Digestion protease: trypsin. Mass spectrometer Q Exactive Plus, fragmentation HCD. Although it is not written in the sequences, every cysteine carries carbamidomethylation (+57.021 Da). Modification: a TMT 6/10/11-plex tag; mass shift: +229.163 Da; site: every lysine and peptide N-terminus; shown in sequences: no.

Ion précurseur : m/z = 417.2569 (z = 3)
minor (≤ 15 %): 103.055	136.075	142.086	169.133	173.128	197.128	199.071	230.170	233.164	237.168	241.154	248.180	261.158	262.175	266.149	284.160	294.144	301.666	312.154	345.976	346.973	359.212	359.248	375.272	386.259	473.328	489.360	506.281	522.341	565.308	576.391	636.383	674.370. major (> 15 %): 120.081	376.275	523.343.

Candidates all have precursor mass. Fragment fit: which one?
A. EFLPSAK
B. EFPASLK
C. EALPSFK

B

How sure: 98%
Peak assignments:
* 376.28 = y1+
* 489.36 = y2+
* 576.39 = y3+
* 359.21 = b1+
* 506.28 = b2+
* 674.37 = b4+
* 359.25 = y1-NH3+
* 120.08 = imm. F
* 230.17 = whole tag